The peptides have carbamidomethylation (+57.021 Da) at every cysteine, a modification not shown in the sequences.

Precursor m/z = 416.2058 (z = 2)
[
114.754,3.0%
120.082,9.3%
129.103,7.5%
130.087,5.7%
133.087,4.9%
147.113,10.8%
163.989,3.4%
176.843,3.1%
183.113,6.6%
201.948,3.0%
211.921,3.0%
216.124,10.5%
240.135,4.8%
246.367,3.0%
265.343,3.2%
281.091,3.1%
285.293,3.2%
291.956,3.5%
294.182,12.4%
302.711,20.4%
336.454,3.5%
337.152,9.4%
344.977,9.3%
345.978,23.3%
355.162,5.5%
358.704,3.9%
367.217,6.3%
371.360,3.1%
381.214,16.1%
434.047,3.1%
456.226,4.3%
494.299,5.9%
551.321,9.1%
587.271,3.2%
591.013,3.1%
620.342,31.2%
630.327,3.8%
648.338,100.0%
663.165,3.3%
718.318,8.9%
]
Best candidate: LS(ph)GLSFK [very high, 99%]
Molecular formula: C35H59N8O13P
Calculated mass: 830.3939 Da
Matched intensity: 36%
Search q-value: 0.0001
Protein match: MARCKS-related protein (MARCKSL1, P49006)
Location: 100-106
Stretches of unproven order: none
Peaks accounted for: y1 at 147.11 | y2 at 294.18 | y3 at 381.21 | y4 at 494.30 | y5 at 551.32 | y6 at 718.32 | b2 at 281.09 | y1-H2O at 129.10 | y1-NH3 at 130.09 | y6-H3PO4 at 620.34 | b2-H3PO4 at 183.11 | b3-H3PO4 at 240.14 | precursor-H3PO4++ at 367.22 | imm F at 120.08

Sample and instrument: The sample was prepared from Homo sapiens. Protease: trypsin. Spectra were acquired by HCD fragmentation; the instrument was Q Exactive HF.